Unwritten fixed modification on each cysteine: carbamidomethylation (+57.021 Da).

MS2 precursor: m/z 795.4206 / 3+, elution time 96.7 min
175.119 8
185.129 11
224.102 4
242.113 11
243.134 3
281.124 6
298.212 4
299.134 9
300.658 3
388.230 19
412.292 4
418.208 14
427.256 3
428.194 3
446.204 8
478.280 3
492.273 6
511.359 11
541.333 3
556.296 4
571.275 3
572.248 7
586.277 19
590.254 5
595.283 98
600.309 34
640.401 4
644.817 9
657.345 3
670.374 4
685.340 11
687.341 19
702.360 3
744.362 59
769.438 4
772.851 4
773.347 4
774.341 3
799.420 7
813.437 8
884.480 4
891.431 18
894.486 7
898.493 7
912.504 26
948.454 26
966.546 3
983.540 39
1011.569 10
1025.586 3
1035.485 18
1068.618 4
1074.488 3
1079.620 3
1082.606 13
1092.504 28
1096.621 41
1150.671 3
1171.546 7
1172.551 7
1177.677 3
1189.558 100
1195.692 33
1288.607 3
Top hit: ALLEEEKVAIVPGSGFGSPDNVR
Confidence: 0.99
Also possible: none in contention
Modified residues: none | Calculated monoisotopic mass: 2383.2383 Da | Matched intensity: 84% | Protein match: Aminotransferase (BATR1942_09045, A0ABM5LXR9) | Residues: 346-368 | Observed mass: 2383.240 Da | Order not shown by the fragments: A1-L2, P19-D20, N21-V22
Fragment matches:
175.119 → y1
185.129 → b2
224.102 → int. PGS-H2O
242.113 → int. PGS
243.134 → int. LE
298.212 → b3
299.134 → int. PGSG
300.658 → y5 2+
388.230 → y3
412.292 → int. KVAI
427.256 → b4
446.204 → int. PGSGF
492.273 → b9 2+
556.296 → b5
586.277 → y12-H2O 2+
595.283 → y12 2+
600.309 → y5
644.817 → y13 2+
657.345 → a6
685.340 → b6
687.341 → y6
744.362 → y7
813.437 → b7
891.431 → y8
894.486 → b8-H2O
912.504 → b8
948.454 → y9
983.540 → b9
1035.485 → y10
1074.488 → y11-H2O
1092.504 → y11
1096.621 → b10
1171.546 → y12-H2O
1172.551 → y12-H2O 13C
1177.677 → b11-H2O
1189.558 → y12
1195.692 → b11

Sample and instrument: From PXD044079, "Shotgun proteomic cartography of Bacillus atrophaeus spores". Source organism: Bacillus atrophaeus ATCC 9372. Sample conditions: strain: ATCC 9372; material: spores; extract: SDS-PAGE single band, trypsin digest. Proteins were cut into peptides with trypsin. Instrument: Q Exactive HF.